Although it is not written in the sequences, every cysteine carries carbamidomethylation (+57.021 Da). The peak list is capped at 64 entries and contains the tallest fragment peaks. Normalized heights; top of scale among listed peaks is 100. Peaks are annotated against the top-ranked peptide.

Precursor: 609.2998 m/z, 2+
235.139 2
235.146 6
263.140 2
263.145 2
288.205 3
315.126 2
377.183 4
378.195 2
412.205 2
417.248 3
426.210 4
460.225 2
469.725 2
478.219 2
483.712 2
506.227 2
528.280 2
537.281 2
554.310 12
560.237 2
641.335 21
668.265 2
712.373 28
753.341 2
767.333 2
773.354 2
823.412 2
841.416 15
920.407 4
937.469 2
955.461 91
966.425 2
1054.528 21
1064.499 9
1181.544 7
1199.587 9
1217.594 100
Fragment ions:
y2 +LR	288.205
y3 +E	417.248
y4 +H	554.310
y5 +S	641.335
y6 +A	712.373
y7 +E	841.416
y8 +N	955.461
y9 +V	1054.528
b2 +YV	263.140
b3 +N	377.183
b4 +E	506.227
y4-NH3	537.281
y7-H2O	823.412
y7-H2O++	412.205
y8-NH3++	469.725
b5-NH3	560.237
a2	235.146
p	1217.594
Top hit: YVNEASHELR
Match confidence: very high, 99%
Mods: none; Chemical formula: C52H80N16O18; Precursor mass error: +1.1 ppm; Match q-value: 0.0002; Order not fixed by the main ion series: L9-R10

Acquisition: The sample was digested using trypsin. Recorded on timsTOF HT.